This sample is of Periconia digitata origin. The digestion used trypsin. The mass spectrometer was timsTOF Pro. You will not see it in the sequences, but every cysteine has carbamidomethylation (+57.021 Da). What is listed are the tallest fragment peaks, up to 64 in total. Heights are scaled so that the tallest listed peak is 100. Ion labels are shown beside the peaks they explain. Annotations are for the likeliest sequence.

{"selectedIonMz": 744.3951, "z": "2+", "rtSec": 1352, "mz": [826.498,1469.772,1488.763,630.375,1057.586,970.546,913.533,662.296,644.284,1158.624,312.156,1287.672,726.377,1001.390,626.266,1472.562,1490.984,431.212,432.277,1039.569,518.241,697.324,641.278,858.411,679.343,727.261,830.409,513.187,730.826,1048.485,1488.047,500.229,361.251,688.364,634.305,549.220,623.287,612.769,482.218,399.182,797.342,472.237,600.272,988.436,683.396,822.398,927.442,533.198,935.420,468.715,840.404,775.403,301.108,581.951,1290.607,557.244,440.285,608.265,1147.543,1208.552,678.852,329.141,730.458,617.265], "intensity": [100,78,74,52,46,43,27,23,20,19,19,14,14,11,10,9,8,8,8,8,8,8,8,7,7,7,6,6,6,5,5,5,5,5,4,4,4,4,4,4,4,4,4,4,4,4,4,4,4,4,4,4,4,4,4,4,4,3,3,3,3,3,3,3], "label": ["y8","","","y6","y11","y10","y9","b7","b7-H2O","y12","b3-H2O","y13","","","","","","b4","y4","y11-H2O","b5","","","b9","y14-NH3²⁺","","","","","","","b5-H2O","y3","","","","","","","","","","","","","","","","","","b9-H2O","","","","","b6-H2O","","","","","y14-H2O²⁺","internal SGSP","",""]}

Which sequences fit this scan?
LSETSGSPVPTALTK, confident